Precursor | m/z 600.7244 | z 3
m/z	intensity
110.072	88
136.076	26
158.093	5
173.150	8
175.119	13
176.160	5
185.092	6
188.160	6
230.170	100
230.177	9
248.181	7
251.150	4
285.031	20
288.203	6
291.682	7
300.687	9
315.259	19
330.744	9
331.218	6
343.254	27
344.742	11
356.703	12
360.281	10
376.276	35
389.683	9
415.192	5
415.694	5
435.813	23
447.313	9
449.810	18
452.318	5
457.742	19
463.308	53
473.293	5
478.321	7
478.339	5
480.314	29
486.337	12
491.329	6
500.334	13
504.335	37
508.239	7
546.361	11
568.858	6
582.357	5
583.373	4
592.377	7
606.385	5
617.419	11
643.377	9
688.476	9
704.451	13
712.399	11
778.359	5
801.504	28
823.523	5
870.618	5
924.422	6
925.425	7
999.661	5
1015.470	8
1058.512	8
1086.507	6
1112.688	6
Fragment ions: 230.170 [intact tag]; 331.218 [b1]; 344.742 [b2^2]; 376.276 [y1]; 447.313 [y2]; 449.810 [b4^2]; 491.329 [b5-18^2]; 500.334 [b5^2]; 504.335 [y3]; 583.373 [b7-18^2]; 592.377 [b7^2]; 617.419 [y4]; 688.476 [b2]; 704.451 [y5]; 801.504 [y6]; 999.661 [b5]; 1112.688 [y9]
Ranked matches:
1. [TMT6plex]-TK[TMT6plex]PLTPSIGAK[TMT6plex]	99%
Molecular formula: C74[13C]12H149N16[15N]3O21; Error: +1.4 ppm; Matched intensity: 36%; Backbone bonds with an ion: 9 of 10; Measured neutral mass: 1799.151 Da; Residues the ladder does not order: P3-L4

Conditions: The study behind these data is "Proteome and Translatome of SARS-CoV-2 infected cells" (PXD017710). In terms of species, the sample is from Homo sapiens. Enzyme: trypsin. Setup: Q Exactive HF, HCD.